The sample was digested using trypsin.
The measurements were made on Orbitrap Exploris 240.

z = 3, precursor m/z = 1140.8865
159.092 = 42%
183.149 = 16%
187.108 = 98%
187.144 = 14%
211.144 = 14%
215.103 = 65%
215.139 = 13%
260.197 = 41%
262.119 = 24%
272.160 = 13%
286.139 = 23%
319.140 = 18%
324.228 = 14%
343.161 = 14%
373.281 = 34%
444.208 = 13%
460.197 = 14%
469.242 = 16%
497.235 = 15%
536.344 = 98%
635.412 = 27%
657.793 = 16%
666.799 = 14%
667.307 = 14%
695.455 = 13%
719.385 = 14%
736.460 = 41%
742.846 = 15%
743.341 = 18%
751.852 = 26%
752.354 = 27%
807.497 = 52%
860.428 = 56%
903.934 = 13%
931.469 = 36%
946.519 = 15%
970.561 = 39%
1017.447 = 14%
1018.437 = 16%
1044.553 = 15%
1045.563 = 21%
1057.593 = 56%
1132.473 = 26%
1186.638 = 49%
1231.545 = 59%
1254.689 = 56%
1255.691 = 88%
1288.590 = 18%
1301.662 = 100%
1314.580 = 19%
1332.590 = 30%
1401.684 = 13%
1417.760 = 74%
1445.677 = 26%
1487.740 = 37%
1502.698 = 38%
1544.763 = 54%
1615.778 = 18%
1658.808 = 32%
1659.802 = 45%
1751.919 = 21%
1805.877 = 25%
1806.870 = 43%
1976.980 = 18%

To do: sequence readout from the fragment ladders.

A precursor at m/z 1140.8865 with charge 3+ means a neutral mass of 3419.638 Da.

We read the y series from the C-terminus, starting from water plus a proton (19.018):
y2 260.197: +241.179 = a gap that could be K + L/I
y3 373.281: +113.084 = L/I
y4 536.344: +163.063 = Y
y5 635.412: +99.068 = V
y6 736.460: +101.048 = T
y7 807.497: +71.037 = A
y8 970.561: +163.064 = Y
y9 1057.593: +87.032 = S
y10 1186.638: +129.045 = E
y11 1301.662: +115.024 = D
y12 1487.740: +186.078 = W
y13 1544.763: +57.023 = G
y14 1658.808: +114.045 = N
y15 1805.877: +147.069 = F
Delta (MH+ - last y): 1614.77 = residues left unassigned

The b series is read from the N-terminus and starts from a proton (1.007):
b2 215.103: +214.096 = a gap that could be D + V
b3 286.139: +71.036 = A
b4 343.161: +57.022 = G
b5 444.208: +101.047 = T
b(n) 1018.437: +574.229 = residues left unassigned
b(n) 1132.473: +114.036 = N
b(n) 1231.545: +99.072 = V
b(n) 1332.590: +101.045 = T
b(n) 1445.677: +113.087 = L/I
b(n) 1502.698: +57.021 = G
b(n) 1615.778: +113.080 = L/I

Together the steps give <gap 214.096>AGT<gap 574.229>NVTLGLFNGWDESYATVYL<gap 241.179>, with each open stretch written as its mass. L stands for leucine or isoleucine, which have the same mass.

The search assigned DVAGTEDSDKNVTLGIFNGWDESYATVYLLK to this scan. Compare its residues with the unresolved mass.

214.096 = DV (calculated 214.095)
574.229 = EDSDK (calculated 574.223)
241.179 = LK (calculated 241.179)
Calculated mass 3419.641 Da; observed 3419.638 Da.

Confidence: 99%
Matched peaks: 260.197 (y2), 373.281 (y3), 187.144 (y3^2), 536.344 (y4), 635.412 (y5), 736.460 (y6), 807.497 (y7), 970.561 (y8), 1057.593 (y9), 1186.638 (y10), 1301.662 (y11), 1487.740 (y12), 1544.763 (y13), 1658.808 (y14), 1805.877 (y15), 215.103 (b2), 286.139 (b3), 343.161 (b4), 444.208 (b5), 1018.437 (b10), 1132.473 (b11), 1231.545 (b12), 1332.590 (b13), 666.799 (b13^2), 1445.677 (b14), 1502.698 (b15), 751.852 (b15^2), 1615.778 (b16), 1314.580 (b13-H2O), 657.793 (b13-H2O^2), 742.846 (b15-H2O^2), 743.341 (b15-NH3^2), 187.108 (a2), 215.139 (int TL), 262.119 (int FN), 272.160 (int TLG), 319.140 (int FNG), 159.092 (imm W), 752.354 (b15^2 isotope), 1659.802 (y14 isotope), 1806.870 (y15 isotope)